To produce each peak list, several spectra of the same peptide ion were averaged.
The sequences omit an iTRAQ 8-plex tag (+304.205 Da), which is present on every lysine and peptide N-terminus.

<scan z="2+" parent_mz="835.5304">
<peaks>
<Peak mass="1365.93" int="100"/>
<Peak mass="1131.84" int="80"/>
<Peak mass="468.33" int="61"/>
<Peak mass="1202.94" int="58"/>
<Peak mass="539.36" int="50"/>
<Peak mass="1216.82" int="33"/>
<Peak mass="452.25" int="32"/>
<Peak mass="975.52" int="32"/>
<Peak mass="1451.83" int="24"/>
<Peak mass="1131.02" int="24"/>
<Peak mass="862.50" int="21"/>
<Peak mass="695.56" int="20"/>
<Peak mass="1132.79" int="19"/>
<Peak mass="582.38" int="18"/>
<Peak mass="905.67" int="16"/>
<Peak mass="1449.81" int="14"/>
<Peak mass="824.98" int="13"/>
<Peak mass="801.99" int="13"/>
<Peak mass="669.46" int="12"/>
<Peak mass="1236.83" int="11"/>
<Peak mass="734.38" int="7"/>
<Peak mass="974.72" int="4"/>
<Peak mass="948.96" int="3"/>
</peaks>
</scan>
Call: YAPLILIMK, 99%
Modifications: only the fixed ones
Share of listed intensity explained: 54%
Cleavages seen: 5 of 8
Source protein: Polyribonucleotide nucleotidyltransferase 1, chloroplastic (PNP1, Q8GZQ3)
Order not fixed by the main ion series: P3-I5, M8-K9
Fragment assignments: [(468.33, "b1+"), (539.36, "b2+"), (582.38, "y2+"), (695.56, "y3+"), (862.50, "b5+"), (975.52, "b6+"), (1131.84, "y7+"), (1132.79, "y7+ 13C"), (1202.94, "y8+")]

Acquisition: Derived from Arabidopsis thaliana. The method of fragmentation was CID. Fragment m/z values are accurate only to about 0.5.